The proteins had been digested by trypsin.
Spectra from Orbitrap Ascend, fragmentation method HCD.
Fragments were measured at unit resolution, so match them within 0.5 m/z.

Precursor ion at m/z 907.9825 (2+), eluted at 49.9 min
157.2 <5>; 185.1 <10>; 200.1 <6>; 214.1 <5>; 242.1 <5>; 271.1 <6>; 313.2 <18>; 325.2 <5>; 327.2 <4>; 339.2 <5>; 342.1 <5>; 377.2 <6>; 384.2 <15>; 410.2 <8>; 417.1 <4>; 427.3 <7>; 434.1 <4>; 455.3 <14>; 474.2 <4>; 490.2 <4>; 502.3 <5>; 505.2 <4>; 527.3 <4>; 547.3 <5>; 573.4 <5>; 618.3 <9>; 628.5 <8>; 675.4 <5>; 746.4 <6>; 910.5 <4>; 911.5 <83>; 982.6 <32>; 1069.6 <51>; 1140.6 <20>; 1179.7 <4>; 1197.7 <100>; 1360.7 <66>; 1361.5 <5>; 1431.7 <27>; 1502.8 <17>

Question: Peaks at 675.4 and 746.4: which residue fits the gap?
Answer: Measured gap 71.0 versus residue mass 71.0: a match to alanine (A).

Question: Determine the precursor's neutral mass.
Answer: Take the m/z, subtract 1.00728, multiply what remains by 2, and you get 1813.950 Da.

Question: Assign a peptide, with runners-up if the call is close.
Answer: ALQAAYGASAPSVTSAALR(+10.01) (confidence 0.99)

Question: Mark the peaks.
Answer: a2 157.2, y1 or b2 185.1, b3 313.2, b4 384.2, a5 427.3, b5 455.3, y5 527.3, b6 618.3, y6 628.5, b7 675.4, b8 746.4, y9 911.5, y10 982.6, y11 1069.6, y12 1140.6, y13-H2O 1179.7, y13 1197.7, y14 1360.7, y14 isotope 1361.5, y15 1431.7, y16 1502.8

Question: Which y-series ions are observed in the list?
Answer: y5, y6, y9, y10, y11, y12, y13, y14, y15 and y16.

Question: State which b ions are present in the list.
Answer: b3, b4, b5, b6, b7 and b8.

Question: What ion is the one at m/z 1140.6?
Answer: The ion y12 accounts for m/z 1140.6: the last 12 residues (ASAPSVTSAALR), charge 1+.

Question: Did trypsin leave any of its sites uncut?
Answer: No site was missed.